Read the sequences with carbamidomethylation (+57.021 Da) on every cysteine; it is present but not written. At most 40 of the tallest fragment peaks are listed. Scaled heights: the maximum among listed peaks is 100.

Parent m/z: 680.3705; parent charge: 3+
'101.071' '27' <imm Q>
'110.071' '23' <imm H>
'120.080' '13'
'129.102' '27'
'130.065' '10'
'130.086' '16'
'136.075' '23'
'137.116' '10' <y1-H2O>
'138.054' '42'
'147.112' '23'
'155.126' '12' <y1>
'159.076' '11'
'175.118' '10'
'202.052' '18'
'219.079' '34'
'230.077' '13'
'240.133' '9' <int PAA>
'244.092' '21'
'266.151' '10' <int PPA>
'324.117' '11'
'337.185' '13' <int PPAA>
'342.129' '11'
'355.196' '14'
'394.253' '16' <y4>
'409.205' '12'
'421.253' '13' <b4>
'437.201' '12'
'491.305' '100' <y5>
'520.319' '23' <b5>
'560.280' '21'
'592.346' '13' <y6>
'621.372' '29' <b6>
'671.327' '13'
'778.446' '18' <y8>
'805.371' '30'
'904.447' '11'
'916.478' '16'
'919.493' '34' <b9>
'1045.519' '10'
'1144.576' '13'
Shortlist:
#1 LGLHVTPSNVDQVSTPPAAK(+8), probability 90%
Mods: a heavy SILAC label on K20; Formula: C83[13C]6H147N23[15N]2O29; Theoretical neutral mass: 2038.0939 Da; Precursor error: -2.0 ppm; Share of listed intensity explained: 45%; From protein: Bromodomain adjacent to zinc finger domain protein 1A (BAZ1A, Q9NRL2); Taxon: Homo sapiens; Measured neutral mass: 2038.090 Da

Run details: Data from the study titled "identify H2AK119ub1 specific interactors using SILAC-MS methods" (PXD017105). The sample was taken from Homo sapiens. SILAC-labelled 293T nuclear extract; pull-down with biotinylated H2A or H2AK119ub1 mononucleosomes on streptavidin beads; light and heavy eluates combined, in-gel digested; nano-LC-MS/MS on Easy nLC 1000 with Q Exactive. The sample: strain: HEK293T; material: nuclear extract pull-down; extract: mononucleosome pull-down, in-gel digest; bait: H2AK119ub1 mononucleosome and unmodified H2A mononucleosome mixed. Protease used: trypsin. How were the spectra acquired? On Q Exactive, using HCD.